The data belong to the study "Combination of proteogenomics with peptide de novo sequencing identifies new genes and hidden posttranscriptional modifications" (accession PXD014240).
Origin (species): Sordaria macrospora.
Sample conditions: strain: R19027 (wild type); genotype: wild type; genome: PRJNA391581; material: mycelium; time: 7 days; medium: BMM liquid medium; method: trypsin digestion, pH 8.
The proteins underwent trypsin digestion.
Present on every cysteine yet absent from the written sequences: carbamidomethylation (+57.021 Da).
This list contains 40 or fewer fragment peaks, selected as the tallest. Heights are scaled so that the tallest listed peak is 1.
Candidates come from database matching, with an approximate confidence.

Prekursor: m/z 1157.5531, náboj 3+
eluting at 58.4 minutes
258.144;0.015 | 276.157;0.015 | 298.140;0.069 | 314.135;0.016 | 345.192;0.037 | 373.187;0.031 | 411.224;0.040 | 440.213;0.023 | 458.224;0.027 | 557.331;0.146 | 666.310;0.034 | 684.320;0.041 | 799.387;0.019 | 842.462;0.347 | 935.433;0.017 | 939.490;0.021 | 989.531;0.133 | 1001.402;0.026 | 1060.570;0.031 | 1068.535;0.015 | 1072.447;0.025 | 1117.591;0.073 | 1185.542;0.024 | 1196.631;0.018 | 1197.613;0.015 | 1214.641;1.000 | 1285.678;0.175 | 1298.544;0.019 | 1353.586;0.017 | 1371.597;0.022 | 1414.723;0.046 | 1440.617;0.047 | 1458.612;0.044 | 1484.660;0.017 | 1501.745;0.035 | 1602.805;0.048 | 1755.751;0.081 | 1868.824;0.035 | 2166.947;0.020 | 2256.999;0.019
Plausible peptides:
1) EEKAPEPESESSASPEAITSEAPGAFPSTPAIEK, fairly confident
Modifications: none
Calculated mass: 3469.6260 Da
Mass error: +3.3 ppm
Intensity explained: 92%
Backbone bonds with an ion: 16 of 33
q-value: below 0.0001
Source protein: Altered inheritance of mitochondria protein 21 (SMACR_03393, A0A8S8ZTY2)
Residues: 934-967
Neutral mass: 3469.637 Da
Order not fixed by the main ion series: E1-A4, P5-E6, P7-A13, P15-A17, P27-T29, P30-I32, E33-K34
What each peak is:
y_12: 1214.641
y_8: 842.462
y_13: 1285.678
y_5: 557.331
y_9: 989.531
b_17: 1755.751
y_11: 1117.591
internal-APE: 298.140
y_16: 1602.805
b_14-H2O: 1440.617
y_14: 1414.723
b_14: 1458.612
b_6: 684.320
internal-PEAI: 411.224
y_15: 1501.745
b_18: 1868.824
b_6-H2O: 666.310
y_10: 1060.570
internal-PGAF: 373.187
b_4: 458.224
b_4-H2O: 440.213
b_13: 1371.597
b_22: 2256.999
y_12-H2O: 1196.631
b_13-H2O: 1353.586
internal-PES: 314.135
y_2: 276.157
y_2-H2O: 258.144
y_12-NH3: 1197.613